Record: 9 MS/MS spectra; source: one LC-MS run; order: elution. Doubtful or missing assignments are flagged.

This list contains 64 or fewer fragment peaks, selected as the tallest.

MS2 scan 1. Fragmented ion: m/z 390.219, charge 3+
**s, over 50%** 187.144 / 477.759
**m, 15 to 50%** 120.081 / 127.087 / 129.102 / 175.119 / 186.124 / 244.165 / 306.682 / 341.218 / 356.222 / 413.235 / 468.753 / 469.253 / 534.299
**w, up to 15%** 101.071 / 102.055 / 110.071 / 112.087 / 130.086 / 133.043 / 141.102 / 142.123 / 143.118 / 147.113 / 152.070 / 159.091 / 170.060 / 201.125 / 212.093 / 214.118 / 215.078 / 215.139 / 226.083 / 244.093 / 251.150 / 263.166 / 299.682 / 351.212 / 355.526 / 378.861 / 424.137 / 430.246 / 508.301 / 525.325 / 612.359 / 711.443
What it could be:
1) TLENVSPPRR (very strong)
Theoretical neutral mass: 1167.6360 Da | Intensity explained: 52%
Matched peaks: a2+ 187.144 | y8++ 477.759 | y7++ 413.235 | internal-NV-CO 186.124 | y8-H2O++ 468.753 | y1+ 175.119 | y5++ 306.682 | y9++ 534.299 | b2+ 215.139 | y4++ 263.166 | y5+ 612.359 | imm E 102.055 | internal-EN 244.093 | y4+ 525.325 | imm R-NH3 112.087 | y4-NH3+ 508.301 | internal-EN-H2O 226.083 | internal-NV 214.118 | internal-PPR 351.212

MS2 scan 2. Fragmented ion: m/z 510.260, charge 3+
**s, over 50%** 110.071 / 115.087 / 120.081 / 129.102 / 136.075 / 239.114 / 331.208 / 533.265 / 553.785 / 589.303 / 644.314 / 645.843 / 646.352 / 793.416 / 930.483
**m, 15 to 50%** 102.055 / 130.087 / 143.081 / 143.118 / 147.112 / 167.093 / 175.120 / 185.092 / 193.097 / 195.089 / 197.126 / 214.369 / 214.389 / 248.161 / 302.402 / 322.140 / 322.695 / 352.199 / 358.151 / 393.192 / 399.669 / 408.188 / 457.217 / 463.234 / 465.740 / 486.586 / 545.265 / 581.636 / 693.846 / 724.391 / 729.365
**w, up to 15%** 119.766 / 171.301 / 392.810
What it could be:
1) AAVYH[Carbamidomethyl]HFISDGVR (moderate)
Matched peaks: imm Y 136.075 | y9-H2O++ 553.785 | y6+ 646.352 | a2+ 115.087 | imm H 110.071 | imm F 120.081 | y7+ 793.416 | y8+ 930.483 | y3+ 331.208 | y5+ 533.265 | y10++ 644.314 | y1+ 175.120 | y11++ 693.846 | y8++ 465.740 | y12++ 729.365 | internal-VYH[Carbamidomethyl] 457.217 | b2+ 143.081 | internal-YH[Carbamidomethyl] 358.151

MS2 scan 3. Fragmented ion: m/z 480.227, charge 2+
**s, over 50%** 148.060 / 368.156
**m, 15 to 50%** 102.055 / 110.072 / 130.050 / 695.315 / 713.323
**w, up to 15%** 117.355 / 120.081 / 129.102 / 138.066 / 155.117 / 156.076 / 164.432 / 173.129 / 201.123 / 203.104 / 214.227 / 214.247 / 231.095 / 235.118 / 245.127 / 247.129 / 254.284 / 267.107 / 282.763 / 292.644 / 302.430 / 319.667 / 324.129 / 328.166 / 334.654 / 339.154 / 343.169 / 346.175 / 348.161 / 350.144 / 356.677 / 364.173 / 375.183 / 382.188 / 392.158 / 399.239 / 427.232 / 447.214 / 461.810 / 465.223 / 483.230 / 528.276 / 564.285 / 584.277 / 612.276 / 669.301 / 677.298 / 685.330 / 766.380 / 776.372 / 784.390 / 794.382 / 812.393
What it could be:
1) TEHPFTVE (strong)
Theoretical neutral mass: 958.4396 Da | Intensity explained: 80%
Matched peaks: y1+ 148.060 | b3+ 368.156 | b6-H2O+ 695.315 | y1-H2O+ 130.050 | b6+ 713.323 | imm H 110.072 | imm E 102.055 | b7-H2O+ 794.382 | y2+ 247.129 | b5+ 612.276 | internal-PFT-H2O 328.166 | internal-HP 235.118 | a6+ 685.330 | b6-H2O++ 348.161 | internal-PFT 346.175 | b3-H2O+ 350.144 | internal-PF 245.127 | internal-TV 201.123 | b7+ 812.393 | internal-TV-CO 173.129 | internal-EH 267.107 | internal-HPF 382.188 | b2+ 231.095 | imm F 120.081 | a2+ 203.104

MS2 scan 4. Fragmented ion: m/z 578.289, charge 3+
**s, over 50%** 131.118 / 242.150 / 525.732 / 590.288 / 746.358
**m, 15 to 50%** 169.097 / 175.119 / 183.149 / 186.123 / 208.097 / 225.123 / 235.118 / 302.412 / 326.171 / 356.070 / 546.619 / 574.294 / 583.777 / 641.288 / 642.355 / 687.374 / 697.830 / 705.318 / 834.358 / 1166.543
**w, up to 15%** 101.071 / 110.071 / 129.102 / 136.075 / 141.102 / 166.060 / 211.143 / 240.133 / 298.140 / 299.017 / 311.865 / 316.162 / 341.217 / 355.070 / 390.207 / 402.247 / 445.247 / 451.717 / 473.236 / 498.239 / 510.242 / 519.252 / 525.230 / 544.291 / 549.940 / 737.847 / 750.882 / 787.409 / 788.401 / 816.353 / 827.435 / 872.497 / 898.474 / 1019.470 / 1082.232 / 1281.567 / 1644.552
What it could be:
1) LQPLDFK[Carboxymethyl]ENAEQSR (moderate)
Matched peaks: y12++ 746.358 | y5+ 590.288 | b2+ 242.150 | internal-PLD 326.171 | b2-NH3+ 225.123 | y9++ 583.777 | y10++ 641.288 | y11++ 697.830 | y1+ 175.119 | y9+ 1166.543 | y4+ 519.252 | imm Q 101.071 | y8+ 1019.470 | y8++ 510.242 | y3+ 390.207 | y10+ 1281.567 | y12-NH3++ 737.847 | y7-NH3+ 816.353 | internal-PLDF 473.236

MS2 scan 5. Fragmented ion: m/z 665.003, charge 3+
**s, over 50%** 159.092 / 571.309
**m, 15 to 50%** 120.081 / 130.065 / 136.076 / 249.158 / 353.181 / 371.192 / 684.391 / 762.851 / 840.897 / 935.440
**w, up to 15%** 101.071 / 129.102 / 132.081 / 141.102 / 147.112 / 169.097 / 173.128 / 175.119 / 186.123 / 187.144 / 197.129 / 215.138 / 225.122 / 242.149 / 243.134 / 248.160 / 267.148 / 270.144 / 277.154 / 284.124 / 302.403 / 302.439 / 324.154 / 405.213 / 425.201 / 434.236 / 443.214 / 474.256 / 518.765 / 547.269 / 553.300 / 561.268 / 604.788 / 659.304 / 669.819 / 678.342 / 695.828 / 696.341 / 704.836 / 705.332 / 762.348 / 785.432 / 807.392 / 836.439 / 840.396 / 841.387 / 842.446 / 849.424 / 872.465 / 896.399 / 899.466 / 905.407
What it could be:
1) YLDK[Carbamidomethyl]TEQWSTLPPETK (moderate)
2) YLD[Carbamidomethyl]KTEQWSTLPPETK (very weak)
Localization is not certain.
Matched peaks, assuming the first: y5+ 571.309 | imm W 159.092 | imm Y 136.076 | b7+ 935.440 | a2+ 249.158 | y6+ 684.391 | y8+ 872.465 | y4+ 474.256 | y7+ 785.432 | y2+ 248.160 | imm Q 101.071 | internal-TL 215.138 | internal-TL-CO 187.144 | y1-H2O+ 129.102 | b2+ 277.154 | y5-H2O+ 553.300 | internal-TL-H2O 197.129 | internal-PPE 324.154 | b9++ 604.788 | b6+ 807.392 | b8++ 561.268 | b5+ 678.342 | y1+ 147.112 | internal-PPET 425.201

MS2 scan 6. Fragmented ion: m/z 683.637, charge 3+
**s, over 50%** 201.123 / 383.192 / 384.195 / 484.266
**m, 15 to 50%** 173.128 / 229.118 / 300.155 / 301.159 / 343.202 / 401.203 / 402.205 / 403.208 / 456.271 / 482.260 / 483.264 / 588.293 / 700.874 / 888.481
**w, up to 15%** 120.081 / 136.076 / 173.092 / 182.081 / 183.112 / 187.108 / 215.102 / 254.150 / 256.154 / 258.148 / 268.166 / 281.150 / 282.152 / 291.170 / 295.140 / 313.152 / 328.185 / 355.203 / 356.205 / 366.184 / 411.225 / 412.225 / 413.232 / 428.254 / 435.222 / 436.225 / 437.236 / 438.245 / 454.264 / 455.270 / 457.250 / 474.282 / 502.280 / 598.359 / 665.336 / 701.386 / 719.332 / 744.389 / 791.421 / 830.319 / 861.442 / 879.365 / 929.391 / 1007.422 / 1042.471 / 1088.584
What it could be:
1) DRQDGEEVLQC[Carbamidomethyl]MPVC[Carbamidomethyl]GR (strong)
Theoretical neutral mass: 2047.8874 Da | Intensity explained: 7%
Matched peaks: y5+ 588.293 | b8+ 929.391 | b7+ 830.319 | y7+ 879.365 | y6+ 719.332 | b9+ 1042.471 | y8+ 1007.422

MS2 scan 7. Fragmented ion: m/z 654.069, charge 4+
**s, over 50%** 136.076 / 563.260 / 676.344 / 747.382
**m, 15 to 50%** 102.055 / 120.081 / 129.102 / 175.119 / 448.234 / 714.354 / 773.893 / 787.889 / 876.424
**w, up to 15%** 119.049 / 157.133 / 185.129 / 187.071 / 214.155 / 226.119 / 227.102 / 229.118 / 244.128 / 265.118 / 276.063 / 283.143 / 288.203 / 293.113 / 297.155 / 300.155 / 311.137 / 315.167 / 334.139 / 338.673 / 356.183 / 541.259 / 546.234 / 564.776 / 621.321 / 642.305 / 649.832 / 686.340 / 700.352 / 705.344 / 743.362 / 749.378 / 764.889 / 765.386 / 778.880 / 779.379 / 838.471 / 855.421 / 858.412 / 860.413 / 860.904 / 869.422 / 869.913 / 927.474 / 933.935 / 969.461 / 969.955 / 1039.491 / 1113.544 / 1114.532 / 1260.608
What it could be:
1) ADKPETTKEQLGEFYEALDC[Carbamidomethyl]LR (very strong)
Theoretical neutral mass: 2612.2428 Da | Intensity explained: 85%
Matched peaks: imm Y 136.076 | y4+ 563.260 | y6+ 747.382 | y5+ 676.344 | y3+ 448.234 | imm F 120.081 | b13++ 714.354 | b14++ 787.889 | y7+ 876.424 | imm E 102.055 | y1+ 175.119 | b15++ 869.422 | internal-YE 293.113 | internal-AL-CO 157.133 | b16++ 933.935 | y7-H2O+ 858.412 | b3-H2O+ 297.155 | b14-NH3++ 779.379 | b2+ 187.071 | y2+ 288.203 | y5++ 338.673 | y8+ 1039.491 | b12++ 649.832 | b5+ 541.259 | internal-FY-CO 283.143 | b7+ 743.362 | b17++ isotope 969.955 | b15-H2O++ 860.413 | b14-H2O++ 778.880 | internal-AL 185.129 | b6+ 642.305 | internal-YE-CO 265.118 | b11++ 621.321 | internal-LGE 300.155 | b3+ 315.167 | y4-NH3+ 546.234 | b13-H2O++ 705.344 | b17++ 969.461 | b15-NH3++ 860.904 | internal-LD 229.118 | internal-DK 244.128 | b10++ 564.776 | internal-DC[Carbamidomethyl] 276.063 | internal-FY 311.137 | internal-GEF 334.139 | internal-PETTKE 686.340 | internal-PE 227.102

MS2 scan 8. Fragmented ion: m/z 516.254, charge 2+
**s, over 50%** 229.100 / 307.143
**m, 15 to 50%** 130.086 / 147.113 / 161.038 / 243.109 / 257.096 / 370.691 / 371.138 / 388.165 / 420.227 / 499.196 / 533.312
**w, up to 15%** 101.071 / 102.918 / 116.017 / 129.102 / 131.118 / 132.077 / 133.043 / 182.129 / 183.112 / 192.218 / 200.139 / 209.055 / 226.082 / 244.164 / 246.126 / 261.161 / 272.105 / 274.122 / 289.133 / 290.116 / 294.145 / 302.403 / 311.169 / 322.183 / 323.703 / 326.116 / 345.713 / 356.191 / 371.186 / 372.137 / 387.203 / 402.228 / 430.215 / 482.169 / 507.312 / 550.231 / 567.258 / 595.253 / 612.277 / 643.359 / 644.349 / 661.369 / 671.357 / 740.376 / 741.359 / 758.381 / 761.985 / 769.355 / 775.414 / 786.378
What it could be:
1) C[Carbamidomethyl]IN[Ammonia-loss]QLLC[Carbamidomethyl]K (moderate)
Matched peaks: y2+ 307.143 | y3+ 420.227 | b4+ 499.196 | y4+ 533.312 | y1+ 147.113 | b3+ 371.138 | y1-NH3+ 130.086 | y5-NH3+ 644.349 | b5+ 612.277 | internal-N[Ammonia-loss]Q 226.082 | y1-H2O+ 129.102 | y2-H2O+ 289.133 | y5+ 661.369 | b4-NH3+ 482.169 | b2+ 274.122 | y2-NH3+ 290.116 | y6-NH3++ 371.186 | y6+ 758.381 | y6-NH3+ 741.359 | a1+ 133.043 | b5-NH3+ 595.253 | internal-LLC[Carbamidomethyl] 387.203 | imm Q 101.071 | a2+ 246.126

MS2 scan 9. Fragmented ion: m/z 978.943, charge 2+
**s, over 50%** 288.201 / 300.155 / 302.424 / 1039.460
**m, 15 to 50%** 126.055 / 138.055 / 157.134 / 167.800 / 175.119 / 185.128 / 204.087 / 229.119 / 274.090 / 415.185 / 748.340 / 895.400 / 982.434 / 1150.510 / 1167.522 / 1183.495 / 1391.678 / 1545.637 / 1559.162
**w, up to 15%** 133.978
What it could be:
1) ALDLDDFQGSFC[Carbamidomethyl]GQDLR (very strong)
Theoretical neutral mass: 1955.8683 Da | Intensity explained: 62%
Matched peaks: y9+ 1039.460 | b3+ 300.155 | y2+ 288.201 | y10+ 1167.522 | a2+ 157.134 | y6+ 748.340 | internal-LD 229.119 | y1+ 175.119 | y7+ 895.400 | y8+ 982.434 | b2+ 185.128

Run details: Material from Homo sapiens was analysed. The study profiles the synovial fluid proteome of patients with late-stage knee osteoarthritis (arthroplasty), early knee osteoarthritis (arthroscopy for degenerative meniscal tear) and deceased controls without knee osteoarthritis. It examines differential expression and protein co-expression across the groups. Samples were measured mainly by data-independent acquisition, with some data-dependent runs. Recorded for this sample: material: synovial fluid; clinical group: knee osteoarthritis. Proteolytic enzyme: trypsin. Instrument: Q Exactive HF-X, HCD.